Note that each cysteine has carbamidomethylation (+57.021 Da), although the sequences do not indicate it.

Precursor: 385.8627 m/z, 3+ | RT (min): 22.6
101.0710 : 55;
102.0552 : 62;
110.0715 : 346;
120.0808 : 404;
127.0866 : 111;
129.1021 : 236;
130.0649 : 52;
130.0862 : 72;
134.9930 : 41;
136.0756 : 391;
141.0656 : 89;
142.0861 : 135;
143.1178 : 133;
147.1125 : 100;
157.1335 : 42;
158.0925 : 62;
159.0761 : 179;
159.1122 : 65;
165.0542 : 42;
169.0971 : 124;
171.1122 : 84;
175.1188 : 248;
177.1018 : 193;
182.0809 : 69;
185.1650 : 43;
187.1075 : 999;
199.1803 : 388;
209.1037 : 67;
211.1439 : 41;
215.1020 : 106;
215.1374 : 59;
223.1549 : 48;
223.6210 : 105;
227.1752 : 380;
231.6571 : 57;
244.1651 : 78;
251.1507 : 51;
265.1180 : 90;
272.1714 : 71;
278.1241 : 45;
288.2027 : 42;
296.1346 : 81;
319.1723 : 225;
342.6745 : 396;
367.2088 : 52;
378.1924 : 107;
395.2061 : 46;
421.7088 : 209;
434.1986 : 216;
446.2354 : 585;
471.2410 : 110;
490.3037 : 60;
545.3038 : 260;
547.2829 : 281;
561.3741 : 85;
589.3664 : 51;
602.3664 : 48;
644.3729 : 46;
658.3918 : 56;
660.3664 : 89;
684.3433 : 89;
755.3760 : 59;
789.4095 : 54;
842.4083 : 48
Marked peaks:
175.1188,y1 +R
319.1723,y3 +SG
434.1986,y4 +D
547.2829,y5 +L
684.3433,y6 +H
342.6745,y6^2+
755.3760,y7 +A
378.1924,y7^2+
842.4083,y8 +S
421.7088,y8^2+
471.2410,y9^2+ +V
215.1020,b2 +DV
158.0925,y1-17
187.1075,a2
278.1241,SAH-18 internal
296.1346,SAH internal
395.2061,VSAH internal
110.0715,immonium H
Candidates, best first:
- DVVSAHLDSGR (prob. 99%)
PTMs: none; Molecular formula: C47H78N16O18; Calculated mass: 1154.5680 Da; Share of listed intensity explained: 40%; Bond coverage: 8 of 10; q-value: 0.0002; Precursor neutral mass: 1154.566 Da

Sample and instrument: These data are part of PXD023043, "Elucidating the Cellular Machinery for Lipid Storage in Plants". Sample origin: Nicotiana benthamiana. Sample details: material: leaf GFP affinity capture eluate; extract: GFP-Trap pull-down, in-gel trypsin digest. Proteins were proteolysed with trypsin. Spectra from Q Exactive.